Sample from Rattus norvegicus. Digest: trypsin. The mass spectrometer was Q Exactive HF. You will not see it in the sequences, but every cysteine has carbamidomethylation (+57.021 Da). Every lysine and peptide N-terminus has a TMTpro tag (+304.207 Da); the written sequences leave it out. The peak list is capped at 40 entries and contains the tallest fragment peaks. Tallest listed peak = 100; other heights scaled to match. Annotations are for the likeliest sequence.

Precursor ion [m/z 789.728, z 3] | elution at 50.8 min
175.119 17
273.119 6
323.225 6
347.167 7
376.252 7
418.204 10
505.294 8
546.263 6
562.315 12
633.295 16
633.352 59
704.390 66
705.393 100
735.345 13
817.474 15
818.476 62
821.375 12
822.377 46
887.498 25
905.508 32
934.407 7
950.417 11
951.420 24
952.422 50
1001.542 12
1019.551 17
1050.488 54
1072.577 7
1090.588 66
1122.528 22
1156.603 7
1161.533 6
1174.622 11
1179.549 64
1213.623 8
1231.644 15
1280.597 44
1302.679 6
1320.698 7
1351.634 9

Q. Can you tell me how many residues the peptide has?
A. Residues: 22.

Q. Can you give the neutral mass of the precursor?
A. First m/z − 1.00728, then × 3: 2366.162 Da.

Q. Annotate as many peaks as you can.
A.
  175.119 y1 +R
  347.167 y3 +GD
  418.204 y4 +A
  546.263 y5 +Q
  633.295 y6 +S
  821.375 y8 +ST
  950.417 y9 +E
  376.252 b1 +A
  505.294 b2 +E
  562.315 b3 +G
  633.352 b4 +A
  704.390 b5 +A
  817.474 b6 +L
  273.119 y2-NH3

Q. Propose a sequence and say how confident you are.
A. AEGAALSNATGAVESTSQAGDR [99%]

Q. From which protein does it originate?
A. Protein kinase C and casein kinase substrate in neurons protein 1 (Pacsin1, Q9Z0W5), residues 320 to 341.

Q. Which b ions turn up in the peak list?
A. b1, b2, b3, b4, b5 and b6.

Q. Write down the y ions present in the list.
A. y1, y3, y4, y5, y6, y8 and y9.

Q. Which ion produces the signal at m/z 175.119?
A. m/z 175.119: y1, the last residue (R), charge 1+.